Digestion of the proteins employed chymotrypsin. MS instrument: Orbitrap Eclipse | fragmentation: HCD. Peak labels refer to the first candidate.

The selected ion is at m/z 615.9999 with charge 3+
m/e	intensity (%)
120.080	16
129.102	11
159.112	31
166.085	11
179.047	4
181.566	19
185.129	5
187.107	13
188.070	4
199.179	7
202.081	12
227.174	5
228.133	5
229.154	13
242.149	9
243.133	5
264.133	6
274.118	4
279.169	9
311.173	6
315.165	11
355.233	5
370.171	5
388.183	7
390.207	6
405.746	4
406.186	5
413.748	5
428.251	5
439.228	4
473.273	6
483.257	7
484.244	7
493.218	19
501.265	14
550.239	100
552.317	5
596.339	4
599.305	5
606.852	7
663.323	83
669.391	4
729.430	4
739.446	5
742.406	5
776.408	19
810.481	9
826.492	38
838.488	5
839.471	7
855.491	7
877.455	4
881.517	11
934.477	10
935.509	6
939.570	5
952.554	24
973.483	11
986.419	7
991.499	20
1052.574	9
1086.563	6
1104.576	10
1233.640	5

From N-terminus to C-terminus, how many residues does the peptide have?
Its length is 18 residues.

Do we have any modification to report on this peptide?
Yes. Modification list: carbamidomethylation on C18.

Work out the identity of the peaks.
y1 179.05, y3 406.19, y4 493.22, y5 550.24, y6 663.32, y7 776.41, y8 877.46, y8^2 439.23, y9 934.48, y10 991.50, y11 1104.58, b2 187.11, b4 388.18, b5 501.27, b7 742.41, b8 855.49, y10-18 973.48, y11-18 1086.56, b4-18 370.17, b5-18 483.26, b5-17 484.24, b6-18 596.34, b11-18 1052.57, a2 159.11, a5 473.27, internal-II-28 199.18, internal-SN 202.08, internal-II 227.17, internal-NI 228.13, internal-IQ 242.15, internal-SNI 315.17, internal-IIQ 355.23, internal-SNII 428.25

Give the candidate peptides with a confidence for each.
SVSNIIQLGGTIIGSARC[Carbamidomethyl], 99%

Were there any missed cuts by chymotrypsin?
1; cleavage was missed after L8.

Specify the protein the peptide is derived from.
ATP-dependent 6-phosphofructokinase, liver type (PFKL, P17858), residues 72 to 89.

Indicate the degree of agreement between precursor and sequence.
The theoretical value, m/z 615.9999, yields a relative error of 0.0 ppm.

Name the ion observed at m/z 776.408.
m/z 776.408, ion y7, the last 7 residues (IIGSARC), charge 1+.